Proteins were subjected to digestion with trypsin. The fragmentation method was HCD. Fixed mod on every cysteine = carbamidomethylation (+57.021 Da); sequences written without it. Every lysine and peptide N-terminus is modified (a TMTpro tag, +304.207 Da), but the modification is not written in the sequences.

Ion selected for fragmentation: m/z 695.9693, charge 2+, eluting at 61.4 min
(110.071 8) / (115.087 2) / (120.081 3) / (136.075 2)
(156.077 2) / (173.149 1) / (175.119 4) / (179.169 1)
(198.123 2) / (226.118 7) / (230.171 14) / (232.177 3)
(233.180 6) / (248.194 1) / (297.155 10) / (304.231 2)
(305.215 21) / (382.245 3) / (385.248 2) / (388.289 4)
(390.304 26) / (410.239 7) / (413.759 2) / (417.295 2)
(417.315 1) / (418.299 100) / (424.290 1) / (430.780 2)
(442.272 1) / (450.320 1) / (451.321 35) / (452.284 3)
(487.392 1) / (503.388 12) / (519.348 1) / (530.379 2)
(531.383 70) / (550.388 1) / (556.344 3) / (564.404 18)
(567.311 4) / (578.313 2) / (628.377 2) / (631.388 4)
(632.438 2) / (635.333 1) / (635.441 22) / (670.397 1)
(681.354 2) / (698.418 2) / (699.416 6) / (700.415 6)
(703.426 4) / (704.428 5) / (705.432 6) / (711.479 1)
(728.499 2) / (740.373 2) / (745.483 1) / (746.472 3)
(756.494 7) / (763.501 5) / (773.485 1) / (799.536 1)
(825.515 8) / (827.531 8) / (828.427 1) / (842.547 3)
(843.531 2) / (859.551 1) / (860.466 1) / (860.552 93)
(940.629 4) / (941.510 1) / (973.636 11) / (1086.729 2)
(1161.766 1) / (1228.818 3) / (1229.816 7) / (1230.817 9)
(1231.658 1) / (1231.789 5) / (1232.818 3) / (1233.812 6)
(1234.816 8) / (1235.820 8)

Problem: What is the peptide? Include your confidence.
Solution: LIPQALK
Estimated probability: 99%
Competing matches: none in contention

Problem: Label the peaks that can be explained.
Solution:
451.321  y_1 +K
564.404  y_2 +L
635.441  y_3 +A
763.501  y_4 +Q
860.552  y_5 +P
430.780  y_5++
973.636  y_6 +I
418.299  b_1 +L
531.383  b_2 +I
756.494  b_4 +PQ
827.531  b_5 +A
746.472  y_4-NH3
843.531  y_5-NH3
390.304  a_1
503.388  a_2
728.499  a_4
799.536  a_5
198.123  internal PQ-CO
226.118  internal PQ
297.155  internal PQA
410.239  internal IPQA
305.215  tag ion

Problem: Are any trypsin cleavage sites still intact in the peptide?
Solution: The peptide contains none.

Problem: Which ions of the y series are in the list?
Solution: y1, y2, y3, y4, y5 and y6.

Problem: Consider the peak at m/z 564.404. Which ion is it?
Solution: m/z: 564.404 | Ion: y_2 | Description: the last 2 residues (LK), charge 1+

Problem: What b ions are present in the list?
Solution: b1, b2, b4 and b5.